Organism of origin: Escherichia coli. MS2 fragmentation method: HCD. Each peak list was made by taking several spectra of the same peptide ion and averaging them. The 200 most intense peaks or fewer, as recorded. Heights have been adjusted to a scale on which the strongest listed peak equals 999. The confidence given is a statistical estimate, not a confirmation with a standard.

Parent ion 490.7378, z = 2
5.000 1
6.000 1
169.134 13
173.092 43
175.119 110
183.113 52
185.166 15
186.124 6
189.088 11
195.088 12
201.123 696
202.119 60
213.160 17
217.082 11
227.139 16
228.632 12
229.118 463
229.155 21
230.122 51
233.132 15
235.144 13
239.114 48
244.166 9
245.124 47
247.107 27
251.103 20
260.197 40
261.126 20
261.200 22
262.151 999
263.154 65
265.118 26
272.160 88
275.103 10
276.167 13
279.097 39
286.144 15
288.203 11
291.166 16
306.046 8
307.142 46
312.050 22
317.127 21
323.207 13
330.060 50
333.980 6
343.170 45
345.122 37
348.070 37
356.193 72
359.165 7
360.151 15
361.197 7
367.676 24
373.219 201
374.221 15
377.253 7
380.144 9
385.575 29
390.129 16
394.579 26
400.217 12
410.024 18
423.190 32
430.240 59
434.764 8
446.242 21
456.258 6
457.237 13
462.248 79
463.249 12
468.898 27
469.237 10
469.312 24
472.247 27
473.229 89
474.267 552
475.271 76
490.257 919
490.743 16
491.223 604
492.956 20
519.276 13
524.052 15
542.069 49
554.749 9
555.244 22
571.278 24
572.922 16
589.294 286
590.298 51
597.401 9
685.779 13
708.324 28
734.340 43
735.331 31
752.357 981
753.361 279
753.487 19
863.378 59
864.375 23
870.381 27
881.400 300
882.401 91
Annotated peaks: 175.119 y1 +R; 276.167 y2 +T; 373.219 y3 +P; 474.267 y4 +T; 589.294 y5 +D; 752.357 y6 +Y; 881.400 y7 +E; 229.118 b2 +VE; 356.193 y3-17; 456.258 y4-18; 457.237 y4-17; 228.632 y4-18^2; 571.278 y5-18; 286.144 y5-18^2; 734.340 y6-18; 735.331 y6-17; 367.676 y6-18^2; 201.123 a2; 490.743 p^2; 189.088 internal-DT-28; 217.082 internal-DT; 251.103 internal-YD-28; 279.097 internal-YD; 380.144 internal-YDT; 230.122 b2 M+1; 374.221 y3 M+1; 475.271 y4 M+1; 590.298 y5 M+1; 753.361 y6 M+1; 882.401 y7 M+1
Proposed sequence: VEYDTPTR (99%)
Molecular formula: C42H65N11O16 | Calculated mass: 979.4611 Da | Intensity explained: 51% | Cleavages seen: 7 of 7 | Order taken from the database: none